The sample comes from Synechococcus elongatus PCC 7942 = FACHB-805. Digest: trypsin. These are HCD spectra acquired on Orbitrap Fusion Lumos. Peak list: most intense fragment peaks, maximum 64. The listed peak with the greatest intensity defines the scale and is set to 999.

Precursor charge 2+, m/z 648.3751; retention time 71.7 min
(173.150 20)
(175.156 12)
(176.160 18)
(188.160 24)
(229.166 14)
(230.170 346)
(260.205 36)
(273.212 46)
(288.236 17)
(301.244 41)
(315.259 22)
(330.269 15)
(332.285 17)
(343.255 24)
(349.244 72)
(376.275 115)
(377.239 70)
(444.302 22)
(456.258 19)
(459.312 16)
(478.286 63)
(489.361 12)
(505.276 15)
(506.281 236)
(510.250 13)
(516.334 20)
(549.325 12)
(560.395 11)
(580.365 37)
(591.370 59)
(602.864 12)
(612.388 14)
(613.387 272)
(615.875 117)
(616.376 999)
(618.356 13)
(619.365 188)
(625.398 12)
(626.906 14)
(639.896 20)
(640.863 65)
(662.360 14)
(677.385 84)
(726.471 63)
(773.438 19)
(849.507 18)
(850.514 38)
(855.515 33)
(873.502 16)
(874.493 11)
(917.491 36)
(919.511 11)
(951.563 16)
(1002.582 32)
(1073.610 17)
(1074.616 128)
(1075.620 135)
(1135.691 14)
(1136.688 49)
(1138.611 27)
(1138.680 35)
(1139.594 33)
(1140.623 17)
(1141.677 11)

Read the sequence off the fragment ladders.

A precursor at m/z 648.3751 with charge 2+ means a neutral mass of 1294.736 Da.

y ladder from the C-terminus, baseline water + proton = 19.018:
y1 376.275: +357.257 = K(+229.16)
y ion 677.385: +301.110 = tentatively D + W, order unknown
y ion 919.511: +242.126 = tentatively E + L/I, order unknown
Delta mass, final y ion to intact peptide (MH+): 376.23 = F with the terminal +229.16

Reading the b ions from the N-terminus, with a proton (1.007) as the start:
b1 377.239: +376.232 = F with the terminal +229.16
b2 506.281: +129.042 = E
b3 619.365: +113.084 = L/I
b5 773.438: +154.073 = tentatively G + P, order unknown
Last b ion to MH+ minus water: 504.29 = tentatively K(+229.16) + M(+15.99), order unknown

b 773.438 plus y 376.275 differs from the neutral mass plus two protons by 147.04 = M(+15.99)

The steps fix [TMT6plex]-FEL[gap 154.073]M[Oxidation]K[TMT6plex], where a mass stands for residues that they leave open. Read L as L or I.

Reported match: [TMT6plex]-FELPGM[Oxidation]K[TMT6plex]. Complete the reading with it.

PG weighs 154.074, for the gap of 154.073.
Peptide mass: 1294.736 Da (calculated).

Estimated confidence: confident
Fragment ions: y1 = 376.275, y4 = 677.385, y6 = 919.511, b1 = 377.239, b2 = 506.281, b3 = 619.365, b5 = 773.438, y2-64 = 459.312, y3-64 = 516.334, y4-64 = 613.387, y5-64 = 726.471, y6-64 = 855.515, a1 = 349.244, a2 = 478.286, a3 = 591.370, prec-64^2 = 616.376, whole tag = 230.170